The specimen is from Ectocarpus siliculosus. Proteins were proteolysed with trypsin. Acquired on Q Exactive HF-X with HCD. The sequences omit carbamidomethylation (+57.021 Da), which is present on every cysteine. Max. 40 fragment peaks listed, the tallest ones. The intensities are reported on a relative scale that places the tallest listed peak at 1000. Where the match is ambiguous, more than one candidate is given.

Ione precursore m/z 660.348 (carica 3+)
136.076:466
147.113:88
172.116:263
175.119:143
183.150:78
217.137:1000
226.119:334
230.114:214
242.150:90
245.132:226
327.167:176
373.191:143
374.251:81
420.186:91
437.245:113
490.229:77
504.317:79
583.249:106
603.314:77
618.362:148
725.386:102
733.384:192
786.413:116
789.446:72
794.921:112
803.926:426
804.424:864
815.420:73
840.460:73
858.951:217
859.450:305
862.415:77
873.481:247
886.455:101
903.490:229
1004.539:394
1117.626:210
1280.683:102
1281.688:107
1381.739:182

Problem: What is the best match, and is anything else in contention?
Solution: MIQPQTYLTVADNTGAKK
Conf.: 99%
Other contenders: none in contention

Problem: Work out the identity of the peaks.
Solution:
- immonium Y, 136.076
- y1, 147.113
- a2, 217.137
- internal-QP, 226.119
- internal-QT, 230.114
- internal-IQ, 242.150
- b2, 245.132
- internal-PQT, 327.167
- b3, 373.191
- internal-PQTY, 490.229
- y5, 504.317
- internal-PQTYL, 603.314
- y6, 618.362
- y7, 733.384
- y8-H2O, 786.413
- y15-H2O++, 794.921
- y15++, 803.926
- y8, 804.424
- y16-H2O++, 858.951
- y16-NH3++, 859.450
- b7, 862.415
- y9-NH3, 886.455
- y9, 903.490
- y10, 1004.539
- y11, 1117.626
- y12, 1280.683
- y12 13C, 1281.688
- y13, 1381.739

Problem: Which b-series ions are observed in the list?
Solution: b2, b3 and b7.

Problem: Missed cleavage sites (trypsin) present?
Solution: Missed cleavages: 1; C-terminal to K17.

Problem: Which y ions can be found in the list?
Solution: y1, y5, y6, y7, y8, y9, y10, y11, y12, y13 and y15.

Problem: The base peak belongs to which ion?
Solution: m/z 217.137 corresponds to a2, i.e. the first 2 residues (MI), charge 1+, minus CO.